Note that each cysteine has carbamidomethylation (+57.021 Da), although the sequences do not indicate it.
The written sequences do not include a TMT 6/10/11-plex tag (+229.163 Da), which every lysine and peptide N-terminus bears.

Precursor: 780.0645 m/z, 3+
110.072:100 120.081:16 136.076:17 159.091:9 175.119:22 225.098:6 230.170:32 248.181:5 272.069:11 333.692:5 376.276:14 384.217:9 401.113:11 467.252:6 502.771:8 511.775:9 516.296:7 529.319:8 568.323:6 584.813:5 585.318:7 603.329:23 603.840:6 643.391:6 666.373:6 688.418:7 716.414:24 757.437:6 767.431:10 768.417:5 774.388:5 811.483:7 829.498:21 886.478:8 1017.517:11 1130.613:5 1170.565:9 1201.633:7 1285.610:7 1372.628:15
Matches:
1) ASQSLLHSDGNTYLNWFR [90%]
Chemical formula: C102[13C]4H157N28[15N]O31
Calculated mass: 2337.1705 Da
Mass error: +0.5 ppm
Bonds covered: 7 of 17
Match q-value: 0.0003
Precursor neutral mass: 2337.172 Da
Order not fixed by the main ion series: A1-Q3, S8-D9, G10-F17
Peak identities:
H immonium	110.07
F immonium	120.08
Y immonium	136.08
W immonium	159.09
y1	175.12
int HS	225.10
tag ion	230.17
b3	516.30
b9++	584.81
b4-H2O	585.32
b4	603.33
a5	688.42
b5	716.41
prec-NH3+++	774.39
b6-H2O	811.48
b6	829.50
y9	1170.57
y11	1372.63

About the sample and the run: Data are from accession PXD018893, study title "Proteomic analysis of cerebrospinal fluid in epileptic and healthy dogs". The origin of the sample is Canis lupus familiaris. Cerebrospinal fluid proteomes of healthy dogs, dogs with idiopathic epilepsy with or without antiepileptic medication, and dogs with seizures due to structural brain abnormalities were compared. Individual samples were TMT-labelled and multiplexed with a pooled internal standard. Recorded for this sample: material: cerebrospinal fluid. Proteins were cut into peptides with trypsin. Instrument | Q Exactive Plus.